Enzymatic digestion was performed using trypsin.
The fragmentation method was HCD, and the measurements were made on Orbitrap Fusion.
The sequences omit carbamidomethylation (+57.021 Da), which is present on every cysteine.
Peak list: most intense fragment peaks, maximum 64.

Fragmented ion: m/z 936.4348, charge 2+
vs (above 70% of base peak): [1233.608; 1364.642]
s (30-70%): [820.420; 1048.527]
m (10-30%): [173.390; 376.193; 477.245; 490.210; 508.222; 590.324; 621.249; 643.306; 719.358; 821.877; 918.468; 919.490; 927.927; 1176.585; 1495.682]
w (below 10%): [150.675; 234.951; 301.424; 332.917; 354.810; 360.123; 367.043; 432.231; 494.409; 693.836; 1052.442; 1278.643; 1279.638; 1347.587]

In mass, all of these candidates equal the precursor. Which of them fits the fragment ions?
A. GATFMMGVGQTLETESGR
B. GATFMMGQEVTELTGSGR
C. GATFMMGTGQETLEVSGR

Pick B, GATFMMGQEVTELTGSGR.

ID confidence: 99%
Peaks accounted for: y4+ at 376.193, y5+ at 477.245, b5-H2O+ at 490.210, b5+ at 508.222, y6+ at 590.324, b6-H2O+ at 621.249, y7+ at 719.358, y8+ at 820.420, y15++ at 821.877, y9+ at 919.490, precursor-NH3++ at 927.927, y10+ at 1048.527, b10+ at 1052.442, y11+ at 1176.585, y12+ at 1233.608, y13+ at 1364.642, y14+ at 1495.682